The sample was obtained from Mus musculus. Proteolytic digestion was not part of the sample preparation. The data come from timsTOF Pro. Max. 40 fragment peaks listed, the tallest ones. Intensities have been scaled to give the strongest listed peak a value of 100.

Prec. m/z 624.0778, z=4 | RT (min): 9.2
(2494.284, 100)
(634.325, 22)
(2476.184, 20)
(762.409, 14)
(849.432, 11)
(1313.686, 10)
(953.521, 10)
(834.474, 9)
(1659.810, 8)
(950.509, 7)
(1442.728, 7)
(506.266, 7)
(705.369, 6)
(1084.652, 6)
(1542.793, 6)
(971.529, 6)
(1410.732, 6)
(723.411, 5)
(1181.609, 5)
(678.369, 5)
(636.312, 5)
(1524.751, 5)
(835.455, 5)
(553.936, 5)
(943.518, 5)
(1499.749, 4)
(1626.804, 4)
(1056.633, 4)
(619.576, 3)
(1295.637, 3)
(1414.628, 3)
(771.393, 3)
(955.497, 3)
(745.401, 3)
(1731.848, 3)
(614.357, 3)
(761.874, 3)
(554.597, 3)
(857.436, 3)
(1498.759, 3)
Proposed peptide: ALRYTTKHLNDETTSKQIRSM [90%]
PTMs: none; Theoretical neutral mass: 2492.2806 Da; Explained intensity: 39%; Bond coverage: 9 of 20; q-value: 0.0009; Precursor neutral mass: 2492.282 Da
Identified fragments: 506.266 y4, 553.936 y14 3+, 619.576 prec-H2O 4+, 634.325 y5, 745.401 y6-NH3, 761.874 y13 2+, 762.409 y6, 834.474 b7, 857.436 b15-H2O 2+, 950.509 y8, 953.521 b8-H2O, 971.529 b8, 1181.609 b10-NH3, 1295.637 y11, 1313.686 b11, 1442.728 b12, 1626.804 b14-H2O, 1659.810 y14, 1731.848 b15